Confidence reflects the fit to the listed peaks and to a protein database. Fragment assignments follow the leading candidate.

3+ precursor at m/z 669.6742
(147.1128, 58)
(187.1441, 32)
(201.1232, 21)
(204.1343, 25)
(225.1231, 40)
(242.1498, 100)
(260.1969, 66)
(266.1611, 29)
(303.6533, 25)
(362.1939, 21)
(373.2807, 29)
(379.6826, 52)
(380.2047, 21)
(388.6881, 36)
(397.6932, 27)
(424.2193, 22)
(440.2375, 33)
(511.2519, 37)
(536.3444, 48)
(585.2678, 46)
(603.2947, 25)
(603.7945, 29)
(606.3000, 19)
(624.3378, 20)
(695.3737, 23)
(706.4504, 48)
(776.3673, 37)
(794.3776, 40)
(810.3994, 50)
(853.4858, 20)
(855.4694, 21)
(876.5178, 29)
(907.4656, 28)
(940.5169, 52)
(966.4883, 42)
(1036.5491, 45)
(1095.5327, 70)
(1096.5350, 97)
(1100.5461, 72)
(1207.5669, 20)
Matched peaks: y1 = 147.1128; y3^2 = 187.1441; y2 = 260.1969; b2 = 266.1611; b5^2 = 303.6533; b3-H2O = 362.1939; y3 = 373.2807; b3 = 380.2047; b7-H2O^2 = 388.6881; b7^2 = 397.6932; y4 = 536.3444; b5 = 606.3000; y6 = 706.4504; b7-H2O = 776.3673; b7 = 794.3776; y7 = 853.4858; y8-CH4SO = 876.5178; b8 = 907.4656; y8 = 940.5169; y9-CH4SO = 1036.5491; y9 = 1100.5461
Candidate: HKNPESTIC(cam)SM(ox)GIYILK (confidence 99%)
Modified residues: carbamidomethylation on C9 and oxidation on M11
Molecular formula: C87H143N23O27S2
Protein: Glucose-1-phosphate adenylyltransferase, GlgD subunit (Cthe_3167, A3DK83)
Protein positions: 183-199
Protein's organism: Acetivibrio thermocellus

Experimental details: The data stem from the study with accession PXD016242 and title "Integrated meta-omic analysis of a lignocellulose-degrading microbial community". The peptides come from proteins digested with trypsin. Acquired on Q Exactive with HCD.